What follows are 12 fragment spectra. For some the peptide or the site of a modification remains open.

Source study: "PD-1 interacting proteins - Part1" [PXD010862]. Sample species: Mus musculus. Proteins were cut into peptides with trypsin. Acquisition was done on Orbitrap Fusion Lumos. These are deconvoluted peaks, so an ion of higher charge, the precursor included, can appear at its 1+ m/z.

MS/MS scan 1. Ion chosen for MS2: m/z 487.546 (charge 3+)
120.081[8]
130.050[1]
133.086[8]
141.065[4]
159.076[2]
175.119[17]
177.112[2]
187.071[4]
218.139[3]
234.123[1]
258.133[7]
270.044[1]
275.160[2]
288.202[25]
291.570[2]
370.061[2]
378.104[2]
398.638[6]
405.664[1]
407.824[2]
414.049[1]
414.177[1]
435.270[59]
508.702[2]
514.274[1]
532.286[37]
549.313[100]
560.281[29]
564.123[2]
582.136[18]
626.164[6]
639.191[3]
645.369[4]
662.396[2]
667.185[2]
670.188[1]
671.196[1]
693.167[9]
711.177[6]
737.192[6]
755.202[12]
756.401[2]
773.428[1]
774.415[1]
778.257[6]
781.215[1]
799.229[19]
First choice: ADTLTDEINFLR + an iron(III) ion in place of three protons (+52.911 Da) (site open) (prob. 90%)
Peak labels: 120.081 [immonium F]; 159.076 [a2]; 175.119 [y1]; 187.071 [b2]; 218.139 [y3^2]; 275.160 [y4^2]; 288.202 [y2]; 435.270 [y3]; 532.286 [y4-NH3]; 549.313 [y4]; 645.369 [y5-NH3]; 662.396 [y5]; 670.188 [b6]; 773.428 [y6-H2O]; 774.415 [y6-NH3]; 781.215 [b7-H2O]; 799.229 [b7]

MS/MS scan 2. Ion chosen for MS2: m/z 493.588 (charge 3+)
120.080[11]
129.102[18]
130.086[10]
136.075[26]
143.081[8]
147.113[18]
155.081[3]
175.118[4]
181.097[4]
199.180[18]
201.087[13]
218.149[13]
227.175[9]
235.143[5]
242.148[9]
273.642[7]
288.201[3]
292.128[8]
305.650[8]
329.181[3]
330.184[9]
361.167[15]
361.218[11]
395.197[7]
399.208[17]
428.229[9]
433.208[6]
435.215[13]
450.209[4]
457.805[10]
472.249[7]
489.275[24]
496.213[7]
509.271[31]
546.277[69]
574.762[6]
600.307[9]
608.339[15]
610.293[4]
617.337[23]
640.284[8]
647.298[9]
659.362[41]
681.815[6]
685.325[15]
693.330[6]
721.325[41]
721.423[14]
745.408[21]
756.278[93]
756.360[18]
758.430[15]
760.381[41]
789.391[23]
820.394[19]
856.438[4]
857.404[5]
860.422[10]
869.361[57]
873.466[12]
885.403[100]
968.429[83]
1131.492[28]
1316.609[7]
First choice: AS(fo)HTAPQVLFSHR (prob. 50%); or ASHT(fo)APQVLFSHR (prob. 35%)
Peak labels under the best match: 120.080 [immonium F]; 175.118 [y1]; 273.642 [y4^2]; 330.184 [y5^2]; 361.167 [b7^2]; 399.208 [y3]; 496.213 [b5]; 546.277 [y4]; 659.362 [y5]; 693.330 [a7]; 721.325 [b7]; 758.430 [y6]; 820.394 [b8]

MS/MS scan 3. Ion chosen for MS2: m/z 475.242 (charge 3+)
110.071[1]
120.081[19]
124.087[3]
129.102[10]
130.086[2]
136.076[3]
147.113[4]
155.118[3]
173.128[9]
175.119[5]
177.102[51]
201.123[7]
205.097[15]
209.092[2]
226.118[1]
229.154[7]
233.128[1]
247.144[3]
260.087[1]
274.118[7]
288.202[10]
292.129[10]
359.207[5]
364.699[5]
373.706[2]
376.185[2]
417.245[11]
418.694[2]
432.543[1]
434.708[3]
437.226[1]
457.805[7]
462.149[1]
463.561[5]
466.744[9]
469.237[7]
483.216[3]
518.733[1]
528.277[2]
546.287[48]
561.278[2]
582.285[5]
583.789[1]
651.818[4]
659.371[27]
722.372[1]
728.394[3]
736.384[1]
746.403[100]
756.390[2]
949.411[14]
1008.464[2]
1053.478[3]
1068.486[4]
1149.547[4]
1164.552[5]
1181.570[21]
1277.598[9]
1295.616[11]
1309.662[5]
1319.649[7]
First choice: NKLAELEEALQK with a calcium ion in place of two protons (+37.947 Da); the site is not settled (prob. 40%)
Peak labels: 129.102 [y1-H2O]; 130.086 [y1-NH3]; 147.113 [y1]; 226.118 [b2-NH3]; 418.694 [b7^2]; 434.708 [y7^2]; 437.226 [y11^3]; 469.237 [precursor-H2O^3]; 483.216 [b8^2]; 518.733 [b9^2]; 582.285 [y10-H2O^2]; 1068.486 [y9]; 1149.547 [b10]; 1164.552 [y10-NH3]; 1181.570 [y10]; 1277.598 [b11]; 1309.662 [y11]

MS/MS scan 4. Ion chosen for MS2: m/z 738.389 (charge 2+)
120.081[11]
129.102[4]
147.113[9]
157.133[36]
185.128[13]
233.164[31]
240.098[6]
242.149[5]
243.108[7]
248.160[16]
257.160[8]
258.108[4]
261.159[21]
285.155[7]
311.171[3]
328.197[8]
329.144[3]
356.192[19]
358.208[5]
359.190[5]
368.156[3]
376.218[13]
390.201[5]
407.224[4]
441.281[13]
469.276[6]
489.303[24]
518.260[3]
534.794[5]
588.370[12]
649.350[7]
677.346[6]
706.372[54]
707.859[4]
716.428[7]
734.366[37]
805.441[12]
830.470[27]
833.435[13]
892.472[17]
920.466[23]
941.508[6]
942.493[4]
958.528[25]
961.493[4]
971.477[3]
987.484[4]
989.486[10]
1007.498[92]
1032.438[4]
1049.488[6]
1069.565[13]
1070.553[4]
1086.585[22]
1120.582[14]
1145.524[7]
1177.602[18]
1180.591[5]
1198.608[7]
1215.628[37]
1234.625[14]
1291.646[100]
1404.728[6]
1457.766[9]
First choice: AIGGGLSSVGGGS(fo)STIK (prob. 20%); or AIGGGLSSVGGGSS(fo)TIK (prob. 20%); or AIGGGLSSVGGGSST(fo)IK (prob. 15%); or AIGGGLS(fo)SVGGGSSTIK (prob. 15%)
Peak labels under the best match: 129.102 [y1-H2O]; 147.113 [y1]; 157.133 [a2]; 185.128 [b2]; 242.149 [b3]; 285.155 [internal-IGGG]; 328.197 [a5]; 356.192 [b5]; 441.281 [a6]; 469.276 [b6]; 677.346 [y7]; 734.366 [y8]; 833.435 [y9]; 920.466 [y10]; 989.486 [y11-H2O]; 1007.498 [y11]; 1120.582 [y12]; 1177.602 [y13]; 1234.625 [y14]; 1291.646 [y15]; 1404.728 [y16]
Another precursor seems to contribute: FLEQQNQVLQTK, 2+, precursor 738.40. Ions: 248.160 [y2]; 261.159 [b2]; 376.218 [y3]; 390.201 [b3]; 489.303 [y4]; 518.260 [b4]; 588.370 [y5]; 716.428 [y6]; 830.470 [y7]; 958.528 [y8]; 987.484 [b8]; 1086.585 [y9]; 1215.628 [y10]

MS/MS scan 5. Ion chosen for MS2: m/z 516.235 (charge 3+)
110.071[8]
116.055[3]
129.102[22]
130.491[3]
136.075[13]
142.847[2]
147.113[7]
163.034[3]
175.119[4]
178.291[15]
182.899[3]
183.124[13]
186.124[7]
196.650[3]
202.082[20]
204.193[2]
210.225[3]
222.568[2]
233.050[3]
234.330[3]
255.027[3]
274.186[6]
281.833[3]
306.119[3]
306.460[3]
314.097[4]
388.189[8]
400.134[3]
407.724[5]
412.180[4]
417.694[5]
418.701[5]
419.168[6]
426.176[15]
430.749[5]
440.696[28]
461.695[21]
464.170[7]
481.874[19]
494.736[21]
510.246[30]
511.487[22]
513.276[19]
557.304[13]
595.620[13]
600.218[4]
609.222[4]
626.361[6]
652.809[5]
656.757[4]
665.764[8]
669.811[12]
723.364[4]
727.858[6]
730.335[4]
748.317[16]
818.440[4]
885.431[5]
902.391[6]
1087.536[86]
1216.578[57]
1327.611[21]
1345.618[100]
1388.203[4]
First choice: no reliable match

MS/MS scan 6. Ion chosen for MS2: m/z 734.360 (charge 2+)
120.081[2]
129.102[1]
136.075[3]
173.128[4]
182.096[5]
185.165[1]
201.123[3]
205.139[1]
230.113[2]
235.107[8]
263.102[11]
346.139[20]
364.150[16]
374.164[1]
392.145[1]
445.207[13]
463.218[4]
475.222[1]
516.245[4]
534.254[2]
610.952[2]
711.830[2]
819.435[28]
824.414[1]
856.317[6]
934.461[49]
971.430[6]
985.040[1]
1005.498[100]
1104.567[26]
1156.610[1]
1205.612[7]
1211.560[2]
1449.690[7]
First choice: DFTVAS(fo)PAEFVTR (prob. 40%)
Peak labels: 120.081 [immonium F]; 173.128 [internal-TV-CO]; 201.123 [internal-TV]; 235.107 [a2]; 263.102 [b2]; 346.139 [b3-H2O]; 364.150 [b3]; 445.207 [b4-H2O]; 463.218 [b4]; 516.245 [b5-H2O]; 534.254 [b5]; 819.435 [y7]; 934.461 [y8]; 1005.498 [y9]; 1104.567 [y10]; 1205.612 [y11]

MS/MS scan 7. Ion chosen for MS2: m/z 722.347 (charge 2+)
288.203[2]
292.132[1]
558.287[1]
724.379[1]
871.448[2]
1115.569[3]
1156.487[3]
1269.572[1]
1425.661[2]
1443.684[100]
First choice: GYEEWLLNEIR and a sodium ion in place of a proton (+21.982 Da), position not fixed by the fragments (prob. 25%)
Peak labels: 288.203 [y2]; 1156.487 [b9]; 1269.572 [b10]; 1443.684 [precursor]

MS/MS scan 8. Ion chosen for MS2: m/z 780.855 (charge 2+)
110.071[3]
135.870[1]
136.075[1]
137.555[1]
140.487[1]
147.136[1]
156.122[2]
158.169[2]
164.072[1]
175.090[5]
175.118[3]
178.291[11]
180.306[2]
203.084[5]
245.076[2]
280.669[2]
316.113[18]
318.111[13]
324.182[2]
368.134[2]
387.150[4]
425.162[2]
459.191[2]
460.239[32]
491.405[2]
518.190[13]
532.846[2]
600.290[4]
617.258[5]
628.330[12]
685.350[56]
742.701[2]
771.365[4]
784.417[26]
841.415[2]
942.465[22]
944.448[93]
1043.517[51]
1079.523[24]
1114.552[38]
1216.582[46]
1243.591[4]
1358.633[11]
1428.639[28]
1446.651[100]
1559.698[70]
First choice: MADEAVC(cam)VGPAPTS(fo)K (prob. 50%); or MADEAVC(cam)VGPAPT(fo)SK (prob. 40%)
Peak labels under the best match: 175.090 [a2]; 203.084 [b2]; 245.076 [internal-DE]; 316.113 [internal-ADE]; 318.111 [b3]; 387.150 [internal-ADEA]; 460.239 [y4]; 518.190 [b5]; 617.258 [b6]; 628.330 [y6]; 685.350 [y7]; 784.417 [y8]; 944.448 [y9]; 1043.517 [y10]; 1114.552 [y11]; 1243.591 [y12]; 1358.633 [y13]

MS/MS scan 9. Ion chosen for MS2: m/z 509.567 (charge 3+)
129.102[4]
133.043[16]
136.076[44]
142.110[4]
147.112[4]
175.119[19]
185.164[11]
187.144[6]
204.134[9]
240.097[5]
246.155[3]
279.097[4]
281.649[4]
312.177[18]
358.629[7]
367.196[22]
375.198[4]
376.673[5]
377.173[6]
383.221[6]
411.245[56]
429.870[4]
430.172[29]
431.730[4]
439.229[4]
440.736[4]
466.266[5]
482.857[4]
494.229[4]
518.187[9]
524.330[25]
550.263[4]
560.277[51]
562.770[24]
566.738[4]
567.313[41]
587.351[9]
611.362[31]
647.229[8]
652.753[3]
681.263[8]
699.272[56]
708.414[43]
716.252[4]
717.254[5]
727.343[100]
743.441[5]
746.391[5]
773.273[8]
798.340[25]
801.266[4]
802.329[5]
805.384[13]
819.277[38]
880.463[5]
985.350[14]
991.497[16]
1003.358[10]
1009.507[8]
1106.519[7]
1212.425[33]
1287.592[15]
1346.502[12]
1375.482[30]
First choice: none found

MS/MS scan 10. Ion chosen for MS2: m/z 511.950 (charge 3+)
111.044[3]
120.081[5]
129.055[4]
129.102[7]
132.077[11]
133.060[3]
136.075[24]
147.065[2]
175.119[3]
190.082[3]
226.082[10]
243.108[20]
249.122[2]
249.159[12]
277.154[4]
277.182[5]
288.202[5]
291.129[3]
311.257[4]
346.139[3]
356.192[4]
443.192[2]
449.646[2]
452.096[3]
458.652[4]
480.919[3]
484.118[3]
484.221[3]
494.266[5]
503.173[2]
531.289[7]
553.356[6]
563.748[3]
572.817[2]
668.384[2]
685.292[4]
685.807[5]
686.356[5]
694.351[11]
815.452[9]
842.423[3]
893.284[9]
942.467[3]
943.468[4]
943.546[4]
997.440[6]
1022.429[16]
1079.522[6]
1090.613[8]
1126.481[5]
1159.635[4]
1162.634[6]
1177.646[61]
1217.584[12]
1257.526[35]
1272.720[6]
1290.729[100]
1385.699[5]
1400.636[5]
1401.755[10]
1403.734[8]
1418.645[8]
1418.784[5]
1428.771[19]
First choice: NQISFKFDHLRK selected as M+1 (prob. 99%)
Modified residues: none; Theoretical neutral mass: 1531.8259 Da; Bonds covered: 8 of 11
Peak labels: 120.081 [immonium F]; 129.102 [y1-H2O]; 226.082 [b2-NH3]; 243.108 [b2]; 277.182 [y4^2]; 356.192 [b3]; 553.356 [y4]; 668.384 [y5]; 815.452 [y6]; 943.546 [y7]; 1090.613 [y8]; 1159.635 [y9-H2O]; 1177.646 [y9]; 1272.720 [y10-H2O]; 1290.729 [y10]; 1401.755 [y11-NH3]; 1418.784 [y11]

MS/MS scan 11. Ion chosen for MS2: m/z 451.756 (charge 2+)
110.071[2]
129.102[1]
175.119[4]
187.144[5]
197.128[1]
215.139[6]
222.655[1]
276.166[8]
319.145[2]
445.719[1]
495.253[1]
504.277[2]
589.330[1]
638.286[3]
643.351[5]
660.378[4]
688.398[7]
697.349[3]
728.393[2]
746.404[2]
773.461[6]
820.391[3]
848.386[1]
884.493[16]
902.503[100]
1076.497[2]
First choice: EISELRR (prob. 45%); or EIRESIR (prob. 20%)
Peak labels under the best match: 175.119 [y1]; 215.139 [a2]; 643.351 [y5-NH3]; 660.378 [y5]; 728.393 [b6]; 773.461 [y6]; 902.503 [precursor]

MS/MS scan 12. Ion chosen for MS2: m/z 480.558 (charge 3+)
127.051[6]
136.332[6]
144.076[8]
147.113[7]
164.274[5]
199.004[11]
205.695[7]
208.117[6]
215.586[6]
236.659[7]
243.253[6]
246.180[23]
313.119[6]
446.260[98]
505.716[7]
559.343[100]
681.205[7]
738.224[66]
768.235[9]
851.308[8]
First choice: EM(ox)TTSADQ(deam)IAEVK (prob. 60%)
Peak labels: 147.113 [y1]; 246.180 [y2]; 446.260 [y4]; 559.343 [y5]